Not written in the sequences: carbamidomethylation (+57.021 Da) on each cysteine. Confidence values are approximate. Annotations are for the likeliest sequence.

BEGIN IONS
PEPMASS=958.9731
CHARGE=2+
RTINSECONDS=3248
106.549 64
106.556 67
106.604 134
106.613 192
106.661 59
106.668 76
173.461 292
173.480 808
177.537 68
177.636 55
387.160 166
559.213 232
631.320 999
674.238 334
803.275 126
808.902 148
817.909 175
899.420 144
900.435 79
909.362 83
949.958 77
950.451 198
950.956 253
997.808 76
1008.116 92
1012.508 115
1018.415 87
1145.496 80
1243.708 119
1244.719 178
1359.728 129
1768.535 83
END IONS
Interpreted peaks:
1243.708: y_11
387.160: b_3 +RDD
559.213: b_5 +GD
674.238: b_6 +D
803.275: b_7 +E
949.958: precursor-H2O++
950.451: precursor-NH3++
950.956: precursor-NH3++ isotope
1244.719: y_11 isotope
Putative IDs:
- RDDGDDEPVEIAFIGLR, probability 0.90
Modified residues: none
Molecular formula: C82H129N23O30

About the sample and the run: Taxonomy: Schizosaccharomyces japonicus. Recorded for this sample: material: vegetative cells; genotype: Pab2-TurboID fusion; treatment: bait: Pab2-TurboID proximity labeling; extract: streptavidin enrichment of biotinylated proteins. Proteolysis: trypsin. MS2 spectra: HCD, acquired on Orbitrap Fusion.